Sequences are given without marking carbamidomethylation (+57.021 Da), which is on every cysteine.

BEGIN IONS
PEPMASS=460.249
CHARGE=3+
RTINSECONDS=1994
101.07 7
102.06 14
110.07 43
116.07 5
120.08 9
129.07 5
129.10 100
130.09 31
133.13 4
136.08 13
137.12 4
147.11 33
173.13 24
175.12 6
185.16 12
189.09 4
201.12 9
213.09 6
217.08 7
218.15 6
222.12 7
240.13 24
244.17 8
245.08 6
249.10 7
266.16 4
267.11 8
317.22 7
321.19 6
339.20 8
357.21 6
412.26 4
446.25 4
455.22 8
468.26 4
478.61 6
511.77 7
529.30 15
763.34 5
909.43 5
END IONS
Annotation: 147.11 is y1, 218.15 is y2, 317.22 is y3, 529.30 is y5, 909.43 is y9, 455.22 is y9^2+, 511.77 is y10^2+, 357.21 is b3, 129.10 is y1-18, 130.09 is y1-17, 201.12 is y2-17, 240.13 is b2-18, 339.20 is b3-18, 102.06 is a1, 101.07 is int. GA-28, 129.07 is int. GA, 213.09 is int. PD, 110.07 is immonium H
Sequence: EKVLGADHPDVAK
Confidence: 99%
Modified residues: none | Chemical formula: C60H99N17O20 | Calculated mass: 1377.7252 Da | Bonds covered: 6 of 12 | Protein: Kinesin light chain 3 (KLC3, Q6P597) | Organism: Homo sapiens | Measured neutral mass: 1377.725 Da

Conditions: The material is from Homo sapiens. Sample details: material: cultured cells; fraction: HILIC fraction 13. The proteins had been digested by trypsin. How were the ions fragmented? By HCD.